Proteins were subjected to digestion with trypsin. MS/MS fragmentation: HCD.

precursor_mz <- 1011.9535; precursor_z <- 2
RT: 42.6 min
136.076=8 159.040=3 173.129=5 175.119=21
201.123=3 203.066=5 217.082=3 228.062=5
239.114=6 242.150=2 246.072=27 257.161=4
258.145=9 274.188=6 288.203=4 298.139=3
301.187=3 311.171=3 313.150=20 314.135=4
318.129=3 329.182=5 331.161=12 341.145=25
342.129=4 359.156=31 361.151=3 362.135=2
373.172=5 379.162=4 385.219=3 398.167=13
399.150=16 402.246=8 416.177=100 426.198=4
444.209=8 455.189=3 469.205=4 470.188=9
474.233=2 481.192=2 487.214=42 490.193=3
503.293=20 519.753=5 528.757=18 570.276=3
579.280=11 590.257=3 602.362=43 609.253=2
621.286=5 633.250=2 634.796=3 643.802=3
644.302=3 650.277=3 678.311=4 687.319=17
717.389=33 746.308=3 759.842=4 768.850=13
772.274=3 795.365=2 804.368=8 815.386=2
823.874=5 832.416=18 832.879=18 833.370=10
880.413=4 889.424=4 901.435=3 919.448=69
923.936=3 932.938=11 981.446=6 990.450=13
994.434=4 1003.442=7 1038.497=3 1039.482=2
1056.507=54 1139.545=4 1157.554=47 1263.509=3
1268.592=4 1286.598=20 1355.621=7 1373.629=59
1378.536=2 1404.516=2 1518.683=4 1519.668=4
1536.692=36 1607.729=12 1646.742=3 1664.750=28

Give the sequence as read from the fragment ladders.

Neutral precursor mass: 2021.892 Da, from m/z 1011.9535 at charge 2+.

y-ion series, C-terminus onward, starting at 19.018 (water plus a proton):
y1 175.119: +156.101 = R
y2 274.188: +99.069 = V
y3 402.246: +128.058 = Q
y4 503.293: +101.047 = T
y5 602.362: +99.069 = V
y6 717.389: +115.027 = D
y7 832.416: +115.027 = D
y8 919.448: +87.032 = S
y9 1056.507: +137.059 = H
y10 1157.554: +101.047 = T
y11 1286.598: +129.044 = E
y12 1373.629: +87.031 = S
y13 1536.692: +163.063 = Y
y14 1607.729: +71.037 = A
y15 1664.750: +57.021 = G
Intact peptide (MH+) less the final y ion: 358.15 = a stretch of undetermined residues

b ions in order from the N-terminus, measured from a proton (1.007):
b1 159.040: +158.033 = D with the terminal +43.01
b2 246.072: +87.032 = S
b3 359.156: +113.084 = L/I
b4 416.177: +57.021 = G
b5 487.214: +71.037 = A
b6 650.277: +163.063 = Y

Peptide match (carb)-DSLGAYSETHSDDVTQVR; calc. mass 2021.893 Da. Telling L from I takes more than these masses.

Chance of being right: 0.99
Peak identities: 136.076 is imm(Y), 159.040 is b1, 173.129 is int(SL-CO), 175.119 is y1, 201.123 is int(SL), 203.066 is int(SD), 217.082 is int(SE), 228.062 is b2-H2O, 239.114 is int(TH), 242.150 is int(LGA), 246.072 is b2, 257.161 is y2-NH3, 258.145 is int(SLG), 274.188 is y2, 311.171 is int(VTQ-H2O), 318.129 is int(SET), 329.182 is int(VTQ), 331.161 is a3, 341.145 is b3-H2O, 359.156 is b3, 379.162 is int(GAYS), 385.219 is y3-NH3, 398.167 is b4-H2O, 402.246 is y3, 416.177 is b4, 444.209 is int(DVTQ), 455.189 is int(SETH), 469.205 is b5-H2O, 481.192 is int(YSET), 487.214 is b5, 503.293 is y4, 519.753 is y9-H2O^2, 528.757 is y9^2, 570.276 is y10-H2O^2, 579.280 is y10^2, 602.362 is y5, 634.796 is y11-H2O^2, 643.802 is y11^2, 644.302 is y11^2 13C, 650.277 is b6, 678.311 is y12-H2O^2, 687.319 is y12^2, 717.389 is y6, 759.842 is y13-H2O^2, 768.850 is y13^2, 795.365 is y14-H2O^2, 804.368 is y14^2, 815.386 is y7-NH3, 823.874 is y15-H2O^2, 832.416 is y7, 832.879 is y15^2, 880.413 is y16-H2O^2, 889.424 is y16^2, 901.435 is y8-H2O, 919.448 is y8, 923.936 is y17-H2O^2, 932.938 is y17^2, 1003.442 is p-NH3^2, 1038.497 is y9-H2O, 1039.482 is y9-NH3, 1056.507 is y9, 1139.545 is y10-H2O, 1157.554 is y10, 1268.592 is y11-H2O, 1286.598 is y11, 1355.621 is y12-H2O, 1373.629 is y12, 1518.683 is y13-H2O, 1519.668 is y13-NH3, 1536.692 is y13, 1607.729 is y14, 1646.742 is y15-H2O, 1664.750 is y15